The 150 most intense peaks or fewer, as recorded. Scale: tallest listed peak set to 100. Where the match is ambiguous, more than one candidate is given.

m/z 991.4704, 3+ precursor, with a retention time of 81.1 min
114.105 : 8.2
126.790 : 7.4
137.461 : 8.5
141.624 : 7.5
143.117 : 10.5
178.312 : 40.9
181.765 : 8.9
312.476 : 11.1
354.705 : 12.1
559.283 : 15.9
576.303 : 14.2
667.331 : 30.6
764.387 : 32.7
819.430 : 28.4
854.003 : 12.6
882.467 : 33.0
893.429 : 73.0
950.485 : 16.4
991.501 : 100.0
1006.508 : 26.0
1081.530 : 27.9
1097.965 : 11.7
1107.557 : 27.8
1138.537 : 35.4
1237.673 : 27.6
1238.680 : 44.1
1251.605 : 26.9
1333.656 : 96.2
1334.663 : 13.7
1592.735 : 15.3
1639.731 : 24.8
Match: GHLTPEAIMMGLEGSDPETIETSTVNSR
Reliability: 90%
Modified residues: none; Chemical formula: C123H202N34O47S2; Theoretical neutral mass: 2971.3903 Da; Error: -0.3 ppm; Backbone bonds with an ion: 12 of 27; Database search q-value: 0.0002; Stretches of unproven order: G1-I8, G14-D16, P17-E18, T22-S23, T24-R28
Identified fragments: y5-NH3 559.283, y5 576.303, y12++ 667.331, y7 764.387, b8 819.430, y8 893.429, b9 950.485, y9 1006.508, b10 1081.530, y10 1107.557, b11 1138.537, b12 1251.605, y12 1333.656, y12 M+1 1334.663, y15 1592.735, b16 1639.731

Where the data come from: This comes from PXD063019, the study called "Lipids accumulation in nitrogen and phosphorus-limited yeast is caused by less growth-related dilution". Species listed for the study: Yarrowia lipolytica and Rhodotorula toruloides. Sample conditions: strain: IFO0880; material: cells; method: label-free data-dependent acquisition, Orbitrap Fusion Lumos. The protease used was trypsin. Peptides were fragmented with HCD.